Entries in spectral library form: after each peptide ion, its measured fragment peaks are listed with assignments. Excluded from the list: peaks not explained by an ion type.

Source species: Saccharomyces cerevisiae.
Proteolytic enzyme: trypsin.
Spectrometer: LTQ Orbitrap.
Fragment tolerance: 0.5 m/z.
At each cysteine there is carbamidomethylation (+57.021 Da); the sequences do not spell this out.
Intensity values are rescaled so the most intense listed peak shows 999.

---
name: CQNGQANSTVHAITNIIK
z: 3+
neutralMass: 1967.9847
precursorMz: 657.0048
peaks:
  - moz: 289.15
    relInt: 80
    ann: "b2+"
  - moz: 375.25
    relInt: 102
    ann: "a3+"
  - moz: 455.52
    relInt: 159
    ann: "y8++ or y13-H2O+++"
  - moz: 599.22
    relInt: 165
    ann: "b11++ or y11++"
  - moz: 603.78
    relInt: 88
    ann: "y17+++"
  - moz: 634.64
    relInt: 251
    ann: "b12++"
  - moz: 641.25
    relInt: 161
    ann: "b6-H2O+"
  - moz: 691.51
    relInt: 253
    ann: "b13++ or y13++"
  - moz: 701.34
    relInt: 110
    ann: "y6+"
  - moz: 755.68
    relInt: 84
    ann: "y14++"
  - moz: 772.53
    relInt: 140
    ann: "y7+"
  - moz: 784.21
    relInt: 446
    ann: "y15++"
  - moz: 841.28
    relInt: 999
    ann: "y16++"
  - moz: 903.15
    relInt: 89
    ann: "b17-H2O++"
  - moz: 909.51
    relInt: 118
    ann: "y8+"
Match confidence: almost certain

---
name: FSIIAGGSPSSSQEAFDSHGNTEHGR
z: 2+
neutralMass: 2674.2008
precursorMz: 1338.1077
peaks:
  - moz: 713.42
    relInt: 29
    ann: "y6+"
  - moz: 770.52
    relInt: 147
    ann: "y7+"
  - moz: 907.47
    relInt: 79
    ann: "y8+"
  - moz: 972.01
    relInt: 84
    ann: "y18++"
  - moz: 994.56
    relInt: 886
    ann: "y9+"
  - moz: 995.52
    relInt: 225
    ann: "y9+ M+1"
  - moz: 1044.09
    relInt: 56
    ann: "y20++"
  - moz: 1072.73
    relInt: 94
    ann: "y21++"
  - moz: 1108.21
    relInt: 111
    ann: "y22++"
  - moz: 1109.55
    relInt: 125
    ann: "y10+"
  - moz: 1110.66
    relInt: 38
    ann: "y10+ M+1"
  - moz: 1164.66
    relInt: 124
    ann: "y23++"
  - moz: 1221.34
    relInt: 86
    ann: "y24++"
  - moz: 1256.42
    relInt: 92
    ann: "y11+"
  - moz: 1309.60
    relInt: 27
    ann: "y12-H2O+"
  - moz: 1320.72
    relInt: 999
    ann: "a14+"
  - moz: 1327.67
    relInt: 46
    ann: "y12+"
  - moz: 1438.63
    relInt: 37
    ann: "y13-H2O+"
  - moz: 1456.57
    relInt: 38
    ann: "y13+"
  - moz: 1567.65
    relInt: 30
    ann: "y14-NH3+"
  - moz: 1671.76
    relInt: 42
    ann: "y15+"
  - moz: 1681.60
    relInt: 179
    ann: "b17+"
  - moz: 1682.79
    relInt: 66
    ann: "b17+ M+1"
  - moz: 1758.72
    relInt: 50
    ann: "y16+"
  - moz: 1905.88
    relInt: 57
    ann: "b19+"
  - moz: 1906.82
    relInt: 46
    ann: "b19+ M+1"
  - moz: 1924.78
    relInt: 30
    ann: "y18-H2O+"
  - moz: 1942.83
    relInt: 173
    ann: "y18+"
  - moz: 1943.80
    relInt: 84
    ann: "y18+ M+1"
Match confidence: almost certain